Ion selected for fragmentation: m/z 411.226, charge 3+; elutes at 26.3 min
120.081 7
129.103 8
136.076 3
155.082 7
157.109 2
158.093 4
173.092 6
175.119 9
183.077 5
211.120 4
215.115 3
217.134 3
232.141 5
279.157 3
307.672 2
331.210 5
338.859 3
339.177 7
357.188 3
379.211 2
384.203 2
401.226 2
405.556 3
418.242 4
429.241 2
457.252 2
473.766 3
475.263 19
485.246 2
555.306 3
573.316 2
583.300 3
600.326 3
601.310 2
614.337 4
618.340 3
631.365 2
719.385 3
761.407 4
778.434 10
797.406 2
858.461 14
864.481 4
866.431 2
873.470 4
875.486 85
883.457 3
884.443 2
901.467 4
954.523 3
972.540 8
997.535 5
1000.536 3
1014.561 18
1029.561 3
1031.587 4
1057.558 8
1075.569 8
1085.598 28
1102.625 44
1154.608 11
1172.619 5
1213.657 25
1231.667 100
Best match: EARPFRGSVGR, 0.99
Mods: none | Molecular formula: C52H86N20O15 | Calculated mass: 1230.6582 Da | Matched intensity: 79% | From protein: SPATS2-like protein (SPATS2L, Q9NUQ6) | Taxon: Homo sapiens
Peak identities:
y1 +R	175.119
y2 +G	232.141
y3 +V	331.210
y4 +S	418.242
y5 +G	475.263
y6 +R	631.365
y7 +F	778.434
y8 +P	875.486
y9 +R	1031.587
y10 +A	1102.625
b3 +EAR	357.188
b5 +PF	601.310
b6++ +R	379.211
b8 +GS	901.467
b9 +V	1000.536
b10 +G	1057.558
y1-H2O	157.109
y1-NH3	158.093
y2-NH3	215.115
y5-H2O	457.252
y6-NH3	614.337
y6-NH3++	307.672
y7-NH3	761.407
y8-NH3	858.461
y8-H2O++	429.241
y9-NH3	1014.561
y10-NH3	1085.598
b2-H2O	183.077
b3-H2O	339.177
b5-H2O	583.300
b7-NH3	797.406
b8-H2O	883.457
b8-NH3	884.443
a2	173.092
a5	573.316
a8	873.470
a9	972.540
a10	1029.561
precursor-NH3+++	405.556
precursor	1231.667
Imm-F	120.081

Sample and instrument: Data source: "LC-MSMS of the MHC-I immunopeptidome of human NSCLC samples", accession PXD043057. Biological source: Homo sapiens. The sample: material: lung tumor tissue; clinical group: non-small cell lung carcinoma; extract: MHC class I immunoprecipitation (W6/32), eluted peptides. No digest: the peptides were measured without adding a protease. Data were collected on orbitrap.